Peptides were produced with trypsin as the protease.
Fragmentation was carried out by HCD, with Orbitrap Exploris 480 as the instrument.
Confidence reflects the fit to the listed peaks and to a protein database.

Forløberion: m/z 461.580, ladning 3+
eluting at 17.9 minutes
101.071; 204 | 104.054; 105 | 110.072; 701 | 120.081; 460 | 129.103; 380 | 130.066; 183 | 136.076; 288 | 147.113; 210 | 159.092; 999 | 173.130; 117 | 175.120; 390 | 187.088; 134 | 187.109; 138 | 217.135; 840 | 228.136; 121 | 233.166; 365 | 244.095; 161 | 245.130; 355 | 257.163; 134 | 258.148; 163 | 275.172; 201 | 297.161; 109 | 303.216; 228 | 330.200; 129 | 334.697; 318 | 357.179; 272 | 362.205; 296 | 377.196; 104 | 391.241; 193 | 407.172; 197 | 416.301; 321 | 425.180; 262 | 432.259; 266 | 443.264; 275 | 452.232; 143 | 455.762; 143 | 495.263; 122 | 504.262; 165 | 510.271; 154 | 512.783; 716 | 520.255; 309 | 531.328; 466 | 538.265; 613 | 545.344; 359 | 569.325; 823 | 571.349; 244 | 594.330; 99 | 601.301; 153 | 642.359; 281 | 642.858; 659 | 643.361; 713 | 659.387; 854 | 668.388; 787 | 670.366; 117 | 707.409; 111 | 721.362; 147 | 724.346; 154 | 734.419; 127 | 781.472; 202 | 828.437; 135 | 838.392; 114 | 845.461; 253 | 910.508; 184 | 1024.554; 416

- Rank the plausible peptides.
  HGETLWNLEKR
Reliability: 99%

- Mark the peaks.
  m/z 175.120: y1
m/z 303.216: y2
m/z 432.259: y3
m/z 545.344: y4
m/z 659.387: y5
m/z 330.200: y5^2
m/z 845.461: y6
m/z 425.180: b4
m/z 538.265: b5
m/z 724.346: b6
m/z 838.392: b7
m/z 642.359: y5-NH3
m/z 828.437: y6-NH3
m/z 407.172: b4-H2O
m/z 520.255: b5-H2O
m/z 510.271: a5
m/z 357.179: int(NLE)
m/z 110.072: immonium H
m/z 159.092: immonium W
Probable second peptide in the scan: PFINEIHDKIR, charge 3, m/z 461.26; its peaks: b2 245.130, y3 416.301, y4 531.328, b5 601.301, y5 668.388, y6 781.472, y8 1024.554